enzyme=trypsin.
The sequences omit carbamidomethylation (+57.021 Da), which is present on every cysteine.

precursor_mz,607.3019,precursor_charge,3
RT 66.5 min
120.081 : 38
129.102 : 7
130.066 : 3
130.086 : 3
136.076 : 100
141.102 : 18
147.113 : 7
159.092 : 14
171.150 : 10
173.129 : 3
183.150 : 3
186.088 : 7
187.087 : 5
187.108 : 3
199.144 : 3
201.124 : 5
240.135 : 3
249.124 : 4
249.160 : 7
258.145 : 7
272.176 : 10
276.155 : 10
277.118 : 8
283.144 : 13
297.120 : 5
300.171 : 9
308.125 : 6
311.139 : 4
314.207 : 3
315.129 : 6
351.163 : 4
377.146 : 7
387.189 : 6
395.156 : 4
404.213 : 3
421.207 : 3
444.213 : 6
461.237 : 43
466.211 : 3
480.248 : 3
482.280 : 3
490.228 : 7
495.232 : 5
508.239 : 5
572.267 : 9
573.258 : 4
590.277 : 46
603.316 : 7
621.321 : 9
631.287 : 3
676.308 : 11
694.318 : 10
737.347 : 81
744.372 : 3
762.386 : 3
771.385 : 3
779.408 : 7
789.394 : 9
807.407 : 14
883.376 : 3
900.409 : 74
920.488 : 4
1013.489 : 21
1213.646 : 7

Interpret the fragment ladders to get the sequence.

The precursor ion at m/z 607.3019 carries charge 3+, so its neutral mass is 1818.884 Da.

The y series goes from the C-terminus, and its starting value is water plus a proton (19.018):
y1 147.113: +128.095 = K
y2 276.155: +129.042 = E
y3 404.213: +128.058 = Q
y4 461.237: +57.024 = G
y5 590.277: +129.040 = E
y6 737.347: +147.070 = F
y7 900.409: +163.062 = Y
y8 1013.489: +113.080 = L/I
Whole peptide (MH+) minus the last y ion: 806.40 = a stretch that the mass alone does not identify

The b series goes from the N-terminus, and its starting value is a proton (1.007):
b2 300.171: +299.164 = possibly L/I + W (order not shown)
b? 694.318: +394.147 = a stretch that the mass alone does not identify
b? 807.407: +113.089 = L/I
b? 920.488: +113.081 = L/I

Putting the steps together: {299.164}{394.147}LLYFEGQEK. This is not a full sequence. L = Leu or Ile.

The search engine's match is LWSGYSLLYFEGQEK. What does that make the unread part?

The gap of 299.164 is LW, calculated 299.163.
The gap of 394.147 is SGYS, calculated 394.149.
Its calculated mass is 1818.883 Da, and the precursor gives 1818.884.

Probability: 99%
Annotation: immonium F (120.081), y(1)-H2O (129.102), y(2)-NH3++ (130.066), y(1)-NH3 (130.086), immonium Y (136.076), y(1) (147.113), immonium W (159.092), internal SL-CO (173.129), internal GQ (186.088), internal SL (201.124), internal FE-CO (249.124), y(2)-H2O (258.145), a(2) (272.176), y(2) (276.155), internal FE (277.118), internal YF-CO (283.144), internal EGQ-H2O (297.120), b(2) (300.171), internal SGY (308.125), internal YF (311.139), internal SLL (314.207), internal EGQ (315.129), y(3)-NH3 (387.189), internal SGYS (395.156), y(3) (404.213), internal GYSL (421.207), y(4)-NH3 (444.213), y(4) (461.237), y(5)-H2O (572.267), y(5)-NH3 (573.258), y(5) (590.277), b(6)-H2O (676.308), b(6) (694.318), y(6) (737.347), a(7) (779.408), b(7)-H2O (789.394), b(7) (807.407), y(7)-NH3 (883.376), y(7) (900.409), b(8) (920.488), y(8) (1013.489)